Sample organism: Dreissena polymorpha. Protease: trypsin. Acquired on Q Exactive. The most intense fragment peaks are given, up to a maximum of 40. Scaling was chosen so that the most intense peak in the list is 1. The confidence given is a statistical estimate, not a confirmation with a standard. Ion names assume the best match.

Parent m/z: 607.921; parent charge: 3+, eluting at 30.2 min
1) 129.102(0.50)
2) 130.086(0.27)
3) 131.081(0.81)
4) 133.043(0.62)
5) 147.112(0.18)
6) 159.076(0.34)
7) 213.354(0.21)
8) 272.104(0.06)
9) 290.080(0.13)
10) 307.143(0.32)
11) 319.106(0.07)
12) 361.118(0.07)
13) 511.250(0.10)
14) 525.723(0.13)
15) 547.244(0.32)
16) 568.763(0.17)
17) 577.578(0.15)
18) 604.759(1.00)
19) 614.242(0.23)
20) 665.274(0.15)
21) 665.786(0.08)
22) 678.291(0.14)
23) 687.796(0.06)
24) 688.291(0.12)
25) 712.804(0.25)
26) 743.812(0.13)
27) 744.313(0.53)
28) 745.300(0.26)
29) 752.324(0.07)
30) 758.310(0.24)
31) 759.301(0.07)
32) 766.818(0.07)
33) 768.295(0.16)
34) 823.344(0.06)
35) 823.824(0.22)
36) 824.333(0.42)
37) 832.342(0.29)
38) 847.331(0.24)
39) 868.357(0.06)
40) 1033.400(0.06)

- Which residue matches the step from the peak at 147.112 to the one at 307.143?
  With a residue mass of 160.031, cysteine (C) with carbamidomethylation matches the gap of 160.031.

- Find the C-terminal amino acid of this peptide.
  Lysine (K).

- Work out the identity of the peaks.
  y_1-H2O at 129.102, y_1-NH3 at 130.086, a_2 at 131.081, immonium C(cam) at 133.043, y_1 at 147.112, b_2 at 159.076, int. C[Carbamidomethyl]E at 290.080, y_2 at 307.143, b_3 at 319.106, int. AC[Carbamidomethyl]E at 361.118, b_9^2 at 547.244, b_10^2 at 604.759, y_4 at 614.242, b_11^2 at 678.291, y_11-NH3^2 at 743.812, y_11^2 at 752.324, b_12^2 at 758.310, y_12-NH3^2 at 823.824, y_12-NH3^2 13C at 824.333, y_12^2 at 832.342

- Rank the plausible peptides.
  SAC[Carbamidomethyl]EAFRRDDFC[Carbamidomethyl]C[Carbamidomethyl]K
Posterior probability: 0.99

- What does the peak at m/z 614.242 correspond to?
  m/z 614.242 is labelled y_4, which refers to the last 4 residues (FCCK), charge 1+.

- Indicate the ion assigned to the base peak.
  m/z 604.759 corresponds to b_10^2, i.e. the first 10 residues (SACEAFRRDD), charge 2+.

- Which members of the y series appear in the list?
  y1, y2, y4, y11 and y12.

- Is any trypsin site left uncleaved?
  No cut occurred after R7 and R8, so the count is 2.